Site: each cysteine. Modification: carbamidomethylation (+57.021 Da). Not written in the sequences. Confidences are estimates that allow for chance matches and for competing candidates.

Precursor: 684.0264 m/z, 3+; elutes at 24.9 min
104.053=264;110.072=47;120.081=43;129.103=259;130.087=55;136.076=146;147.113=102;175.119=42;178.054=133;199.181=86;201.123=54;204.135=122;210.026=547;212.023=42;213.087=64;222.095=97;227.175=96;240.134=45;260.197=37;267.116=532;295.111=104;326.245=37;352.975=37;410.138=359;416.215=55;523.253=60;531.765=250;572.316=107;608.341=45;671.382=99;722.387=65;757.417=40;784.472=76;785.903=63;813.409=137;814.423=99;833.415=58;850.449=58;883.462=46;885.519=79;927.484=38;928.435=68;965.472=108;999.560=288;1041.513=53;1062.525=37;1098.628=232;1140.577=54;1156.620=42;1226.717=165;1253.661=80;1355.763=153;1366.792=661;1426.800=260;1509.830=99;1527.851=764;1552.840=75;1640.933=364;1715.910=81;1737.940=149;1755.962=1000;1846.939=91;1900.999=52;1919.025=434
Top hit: MYDITAEKVNTLVRPDGK
Probability correct: 99%
Modified residues: none
Formula: C89H148N24O29S
Share of listed intensity explained: 65%
Cleavages seen: 16 of 17
Observed mass: 2049.057 Da
Assigned peaks:
104.053  immonium M
129.103  y1-H2O
130.087  y1-NH3
136.076  immonium Y
147.113  y1
204.135  y2
213.087  internal PD
267.116  a2
295.111  b2
410.138  b3
416.215  y4
572.316  y5
671.382  y6
784.472  y7
885.519  y8
999.560  y9
1098.628  y10
1226.717  y11
1355.763  y12
1426.800  y13
1509.830  y14-H2O
1527.851  y14
1640.933  y15
1737.940  y16-H2O
1755.962  y16
1846.939  b16
1900.999  y17-H2O
1919.025  y17

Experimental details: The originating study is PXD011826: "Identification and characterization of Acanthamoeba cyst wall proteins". Species sampled: Acanthamoeba castellanii str. Neff. Cysts bead-beaten, cyst walls purified on Percoll gradient and membrane filtration, reduced, alkylated, trypsin or chymotrypsin digestion; C18 nanoUPLC, 2-40% ACN gradient 40 or 90 min, Q Exactive or Q Exactive HF, data-dependent. Conditions of this sample: strain: Neff; material: purified mature cyst walls. Protease for the digest: trypsin.